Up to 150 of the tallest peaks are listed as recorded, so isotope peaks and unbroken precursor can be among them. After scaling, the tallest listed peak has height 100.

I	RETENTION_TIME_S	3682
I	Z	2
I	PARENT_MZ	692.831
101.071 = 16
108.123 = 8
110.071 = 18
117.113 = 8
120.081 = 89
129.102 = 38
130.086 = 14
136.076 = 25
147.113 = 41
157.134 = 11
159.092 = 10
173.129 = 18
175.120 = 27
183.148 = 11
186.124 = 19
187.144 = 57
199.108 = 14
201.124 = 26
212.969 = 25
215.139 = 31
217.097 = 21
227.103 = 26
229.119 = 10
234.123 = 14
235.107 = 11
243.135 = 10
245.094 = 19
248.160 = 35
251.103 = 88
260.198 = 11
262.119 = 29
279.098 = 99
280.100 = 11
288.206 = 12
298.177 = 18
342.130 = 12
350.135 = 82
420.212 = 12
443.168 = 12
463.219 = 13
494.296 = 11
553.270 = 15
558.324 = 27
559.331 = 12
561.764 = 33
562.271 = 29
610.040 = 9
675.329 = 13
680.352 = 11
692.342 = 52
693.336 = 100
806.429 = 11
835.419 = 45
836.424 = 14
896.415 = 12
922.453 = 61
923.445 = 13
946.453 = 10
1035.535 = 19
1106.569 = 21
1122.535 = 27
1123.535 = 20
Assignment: DYALSPEDYALK (0.90)
Mods: none | Elemental formula: C63H93N13O22 | Matched intensity: 38% | Backbone bonds with an ion: 7 of 11 | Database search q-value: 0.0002 | Observed mass: 1383.647 Da | Residues the ladder does not order: D1-Y2, P6-D8, Y9-A10
Assignments: 129.102 is y1-H2O, 130.086 is y1-NH3, 136.076 is imm(Y), 147.113 is y1, 251.103 is a2, 260.198 is y2, 279.098 is b2, 280.100 is b2+i, 298.177 is int. LSP, 342.130 is int. PED, 350.135 is b3, 463.219 is b4, 494.296 is y4, 835.419 is y7, 836.424 is y7+i, 922.453 is y8, 1035.535 is y9, 1106.569 is y10

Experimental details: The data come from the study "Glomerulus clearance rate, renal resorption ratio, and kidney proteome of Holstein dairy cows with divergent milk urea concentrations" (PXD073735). This sample is of Bos taurus origin. Sample conditions: strain: German Holstein; material: kidney cortex and medulla; medium: total mixed ration, 15% crude protein. The sample was digested using trypsin. Data were collected on Q Exactive HF.